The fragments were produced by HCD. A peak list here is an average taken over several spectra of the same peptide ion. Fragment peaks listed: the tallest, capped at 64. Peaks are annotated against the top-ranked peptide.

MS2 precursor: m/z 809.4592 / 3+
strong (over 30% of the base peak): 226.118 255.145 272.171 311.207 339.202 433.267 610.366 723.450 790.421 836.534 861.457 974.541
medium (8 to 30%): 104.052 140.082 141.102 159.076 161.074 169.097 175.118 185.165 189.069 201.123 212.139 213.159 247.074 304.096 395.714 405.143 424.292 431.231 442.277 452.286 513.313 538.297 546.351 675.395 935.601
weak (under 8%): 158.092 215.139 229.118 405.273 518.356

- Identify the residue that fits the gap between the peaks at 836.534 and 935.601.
  A difference of 99.067 is observed; it matches valine (V), residue mass 99.068.

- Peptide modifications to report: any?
  Yes, this peptide carries an iTRAQ 8-plex tag on the N-terminus.

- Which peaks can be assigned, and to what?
  175.118 → y1 +R
272.171 → y2 +P
442.277 → y4 +GI
513.313 → y5 +A
610.366 → y6 +P
723.450 → y7 +I
836.534 → y8 +I
935.601 → y9 +V
433.267 → b1 +(itraq8)-Q
546.351 → b2 +L
675.395 → b3 +E
790.421 → b4 +D
861.457 → b5 +A
974.541 → b6 +L
158.092 → y1-NH3
255.145 → y2-NH3
405.273 → a1
518.356 → a2
141.102 → internal-PA-CO
159.076 → internal-TG
161.074 → internal-GM-CO
169.097 → internal-PA
185.165 → internal-LV-CO
189.069 → internal-GM
201.123 → internal-DL-CO
213.159 → internal-LV
215.139 → internal-LT
226.118 → internal-PAG
229.118 → internal-DL
247.074 → internal-MD
304.096 → internal-GMD
339.202 → internal-IPAG
405.143 → internal-TGMD
104.052 → Imm-M

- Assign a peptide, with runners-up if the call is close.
  (itraq8)-QLEDALTGMDLVIIPAGIPR
Conf.: almost certain

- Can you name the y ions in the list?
  y1, y2, y4, y5, y6, y7, y8 and y9.

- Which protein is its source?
  Malate dehydrogenase 2, peroxisomal (PMDH2, Q9ZP05), residues 103 to 122.

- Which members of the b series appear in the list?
  b1, b2, b3, b4, b5 and b6.